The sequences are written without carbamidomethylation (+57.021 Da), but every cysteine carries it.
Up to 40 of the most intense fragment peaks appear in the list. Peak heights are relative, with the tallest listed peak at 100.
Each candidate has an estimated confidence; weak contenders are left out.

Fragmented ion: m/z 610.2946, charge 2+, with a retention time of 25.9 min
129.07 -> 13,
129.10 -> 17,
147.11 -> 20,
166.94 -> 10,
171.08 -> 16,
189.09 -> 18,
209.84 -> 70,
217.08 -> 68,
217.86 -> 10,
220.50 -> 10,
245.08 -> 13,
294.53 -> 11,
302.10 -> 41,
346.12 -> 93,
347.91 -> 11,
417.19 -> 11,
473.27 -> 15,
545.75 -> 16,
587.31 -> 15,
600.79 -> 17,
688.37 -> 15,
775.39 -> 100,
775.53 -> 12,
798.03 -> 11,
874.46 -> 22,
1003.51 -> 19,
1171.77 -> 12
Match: TDEVSTNGPTAK (confident)
Modified residues: none
Mass error: +1.5 ppm
Explained intensity: 60%
Bond coverage: 7 of 11
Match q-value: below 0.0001
Protein: DNA-binding response regulator (BSQ49_03050, A0A3S6QN20)
Position in protein: 120-131
Protein's organism: Liquorilactobacillus hordei
Peaks accounted for: 129.10 is y1-H2O; 147.11 is y1; 189.09 is a2; 217.08 is b2; 245.08 is internal-DE; 346.12 is b3; 473.27 is y5; 587.31 is y6; 688.37 is y7; 775.39 is y8; 874.46 is y9; 1003.51 is y10

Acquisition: Experimental condition: organism: Liquorilactobacillus hordei; strain: TMW 1.1822; material: whole culture cells; treatment: none (single culture); time: 10 hour; medium: water kefir medium. Digestion of the proteins employed trypsin. Fragmentation: HCD; instrument: Q Exactive HF.